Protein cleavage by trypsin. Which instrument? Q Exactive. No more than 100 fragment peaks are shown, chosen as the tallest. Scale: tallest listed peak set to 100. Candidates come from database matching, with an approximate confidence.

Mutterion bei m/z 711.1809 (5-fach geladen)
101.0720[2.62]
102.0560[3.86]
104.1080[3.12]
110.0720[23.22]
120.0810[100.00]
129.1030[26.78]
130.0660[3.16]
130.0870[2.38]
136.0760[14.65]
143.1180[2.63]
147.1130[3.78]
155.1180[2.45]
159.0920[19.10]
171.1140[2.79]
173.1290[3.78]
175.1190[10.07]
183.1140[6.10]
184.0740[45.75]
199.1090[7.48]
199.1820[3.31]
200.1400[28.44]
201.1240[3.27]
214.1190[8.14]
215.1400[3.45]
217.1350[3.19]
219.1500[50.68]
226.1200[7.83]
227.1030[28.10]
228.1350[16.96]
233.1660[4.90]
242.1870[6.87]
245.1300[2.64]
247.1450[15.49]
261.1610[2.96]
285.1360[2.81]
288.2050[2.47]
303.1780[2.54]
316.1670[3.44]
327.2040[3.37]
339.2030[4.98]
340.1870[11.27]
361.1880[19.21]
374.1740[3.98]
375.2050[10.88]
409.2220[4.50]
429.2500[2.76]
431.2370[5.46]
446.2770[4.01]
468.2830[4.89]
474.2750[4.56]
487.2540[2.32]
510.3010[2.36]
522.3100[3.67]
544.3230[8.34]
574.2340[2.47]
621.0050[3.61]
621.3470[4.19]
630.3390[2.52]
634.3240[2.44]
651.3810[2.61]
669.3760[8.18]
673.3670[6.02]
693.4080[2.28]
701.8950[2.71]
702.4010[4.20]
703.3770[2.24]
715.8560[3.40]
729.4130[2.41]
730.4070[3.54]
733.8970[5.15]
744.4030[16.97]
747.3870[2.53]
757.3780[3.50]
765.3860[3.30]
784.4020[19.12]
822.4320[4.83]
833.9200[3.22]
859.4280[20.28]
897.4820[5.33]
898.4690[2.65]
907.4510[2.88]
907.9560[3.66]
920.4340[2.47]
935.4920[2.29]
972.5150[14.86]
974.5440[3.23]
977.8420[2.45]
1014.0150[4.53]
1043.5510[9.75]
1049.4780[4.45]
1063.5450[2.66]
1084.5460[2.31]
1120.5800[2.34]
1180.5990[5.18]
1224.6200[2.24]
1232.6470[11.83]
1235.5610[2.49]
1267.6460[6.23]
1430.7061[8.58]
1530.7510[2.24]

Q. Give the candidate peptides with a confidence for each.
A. FVNLFPEIKPQLVNVFHVYSHALDAELQQR 99%

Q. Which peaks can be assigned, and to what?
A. 101.0720 imm. Q, 102.0560 imm. E, 110.0720 imm. H, 120.0810 imm. F, 136.0760 imm. Y, 175.1190 y1, 199.1090 internal PE-CO, 200.1400 internal NL-CO, 214.1190 internal VN, 217.1350 internal FP-CO, 219.1500 a2, 226.1200 internal PQ, 227.1030 internal PE, 228.1350 internal NL, 233.1660 internal LF-CO, 242.1870 internal IK, 245.1300 internal FP, 247.1450 b2, 261.1610 internal LF, 285.1360 internal FH, 303.1780 y2, 327.2040 internal VNL, 339.2030 internal PQL, 340.1870 internal PEI, 361.1880 b3, 374.1740 internal FPE, 375.2050 internal NLF, 409.2220 internal SHAL, 431.2370 y3, 446.2770 a4, 468.2830 internal PEIK, 474.2750 b4, 487.2540 internal LFPE, 544.3230 y4, 621.3470 b5, 634.3240 y11²⁺, 651.3810 internal PQLVNV, 673.3670 y5, 715.8560 y12²⁺, 744.4030 y6, 765.3860 y13²⁺, 833.9200 y14²⁺, 859.4280 y7, 907.4510 y15²⁺, 907.9560 y15²⁺ isotope, 972.5150 y8, 1014.0150 y17²⁺, 1043.5510 y9, 1063.5450 y18²⁺, 1180.5990 y10, 1232.6470 y21²⁺, 1267.6460 y11, 1430.7061 y12

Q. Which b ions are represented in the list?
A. b2, b3, b4 and b5.

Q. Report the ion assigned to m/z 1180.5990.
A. The signal at m/z 1180.5990 is annotated y10: the last 10 residues (HALDAELQQR), charge 1+.

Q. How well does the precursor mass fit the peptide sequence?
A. The m/z calculates to 711.1818, so the error is -1.2 ppm.

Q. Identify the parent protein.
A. AP-2 complex subunit alpha (NCU03440, Q1K5B2), residues 552 to 581.